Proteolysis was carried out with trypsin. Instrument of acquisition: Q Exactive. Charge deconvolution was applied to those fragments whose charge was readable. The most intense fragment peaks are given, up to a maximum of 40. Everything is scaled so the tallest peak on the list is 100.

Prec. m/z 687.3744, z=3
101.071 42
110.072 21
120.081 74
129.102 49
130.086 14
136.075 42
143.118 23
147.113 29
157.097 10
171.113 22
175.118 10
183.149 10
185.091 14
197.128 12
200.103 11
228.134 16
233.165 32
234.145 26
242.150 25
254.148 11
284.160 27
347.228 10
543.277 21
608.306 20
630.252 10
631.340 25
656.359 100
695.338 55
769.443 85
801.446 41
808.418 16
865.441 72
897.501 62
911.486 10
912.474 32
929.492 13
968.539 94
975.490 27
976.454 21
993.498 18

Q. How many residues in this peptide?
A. Residue count: 19.

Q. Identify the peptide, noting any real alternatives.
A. KADEVLLQAVQGISNM[Oxidation]ISK
Match confidence: 99%
Also possible: -

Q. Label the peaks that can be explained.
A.
101.071 → immonium Q
129.102 → y1-H2O
130.086 → y1-NH3
143.118 → int AV-CO
147.113 → y1
171.113 → int AV
200.103 → int QA
228.134 → int VQ
234.145 → y2
242.150 → int LQ
347.228 → y3
543.277 → b5
608.306 → y5
631.340 → y6-CH4SO
656.359 → b6
695.338 → y6
769.443 → b7
801.446 → y8-CH4SO
808.418 → y7
865.441 → y8
897.501 → b8
968.539 → b9
975.490 → y9-H2O
993.498 → y9

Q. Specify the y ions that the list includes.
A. y1, y2, y3, y5, y6, y7, y8 and y9.